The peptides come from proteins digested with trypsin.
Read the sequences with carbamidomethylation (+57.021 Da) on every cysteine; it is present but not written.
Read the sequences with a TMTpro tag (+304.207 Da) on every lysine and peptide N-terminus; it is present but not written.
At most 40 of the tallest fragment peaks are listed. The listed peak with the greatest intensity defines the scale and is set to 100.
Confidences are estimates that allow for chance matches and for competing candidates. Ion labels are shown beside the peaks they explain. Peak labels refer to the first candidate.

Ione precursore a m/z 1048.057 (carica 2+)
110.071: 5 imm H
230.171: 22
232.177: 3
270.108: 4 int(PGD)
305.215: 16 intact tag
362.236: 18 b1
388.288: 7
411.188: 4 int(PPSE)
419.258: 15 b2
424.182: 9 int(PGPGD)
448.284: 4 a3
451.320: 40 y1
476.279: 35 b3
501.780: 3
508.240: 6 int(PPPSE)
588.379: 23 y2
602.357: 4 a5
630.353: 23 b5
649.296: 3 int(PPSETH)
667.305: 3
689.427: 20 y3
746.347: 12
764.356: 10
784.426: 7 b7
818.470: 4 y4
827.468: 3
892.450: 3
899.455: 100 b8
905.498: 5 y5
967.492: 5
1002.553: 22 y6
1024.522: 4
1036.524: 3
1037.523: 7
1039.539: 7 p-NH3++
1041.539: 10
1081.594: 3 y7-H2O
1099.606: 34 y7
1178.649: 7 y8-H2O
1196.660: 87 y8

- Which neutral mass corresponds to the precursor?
  2094.099 Da, i.e. (m/z − 1.00728) × 2.

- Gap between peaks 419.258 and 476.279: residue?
  Observed difference: 57.021. Matching residue: glycine (G). Residue mass: 57.021.

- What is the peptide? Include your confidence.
  GGGPGPGDPPPSETHK
ID confidence: 0.99

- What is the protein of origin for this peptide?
  Ras-related protein R-Ras (RRAS, P10301), residues 16 to 31.

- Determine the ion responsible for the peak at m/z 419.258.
  That's b2 at m/z 419.258, in other words the first 2 residues (GG), charge 1+.